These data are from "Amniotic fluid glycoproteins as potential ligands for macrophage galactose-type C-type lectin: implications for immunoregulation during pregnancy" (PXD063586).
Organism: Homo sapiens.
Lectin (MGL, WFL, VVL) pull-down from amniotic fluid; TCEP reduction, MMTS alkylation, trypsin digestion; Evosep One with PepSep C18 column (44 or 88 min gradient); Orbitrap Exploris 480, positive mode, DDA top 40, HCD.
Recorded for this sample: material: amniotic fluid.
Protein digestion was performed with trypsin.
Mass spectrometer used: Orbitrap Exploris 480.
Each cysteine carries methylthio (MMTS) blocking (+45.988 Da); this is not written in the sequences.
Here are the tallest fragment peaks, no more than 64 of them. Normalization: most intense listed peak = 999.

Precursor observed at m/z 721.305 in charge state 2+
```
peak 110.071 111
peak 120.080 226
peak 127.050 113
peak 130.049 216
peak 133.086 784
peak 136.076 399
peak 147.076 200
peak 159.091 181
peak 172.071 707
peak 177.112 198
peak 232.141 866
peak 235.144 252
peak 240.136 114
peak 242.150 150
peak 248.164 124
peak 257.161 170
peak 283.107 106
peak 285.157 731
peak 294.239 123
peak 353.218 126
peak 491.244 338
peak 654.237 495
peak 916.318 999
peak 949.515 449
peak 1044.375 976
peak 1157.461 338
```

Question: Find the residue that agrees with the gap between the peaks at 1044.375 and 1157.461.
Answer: The distance between the peaks is 113.086, which fits the residue mass of leucine or isoleucine (L/I), 113.084.

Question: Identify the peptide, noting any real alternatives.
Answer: GNLLQCICTGN(+0.98)GR (prob. 98%)

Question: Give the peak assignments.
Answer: b2+ (172.071) | y2+ (232.141) | internal LQ (242.150) | a3+ (257.161) | b3+ (285.157) | y6+ (654.237) | y8+ (916.318) | y9+ (1044.375) | y10+ (1157.461)

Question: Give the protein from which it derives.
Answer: Fibronectin (FN1, P02751), residues 253 to 265.

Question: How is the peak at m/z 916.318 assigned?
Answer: m/z 916.318 is assigned as y8+, that is, the last 8 residues (CICTGNGR), charge 1+.

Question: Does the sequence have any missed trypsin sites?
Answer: None present.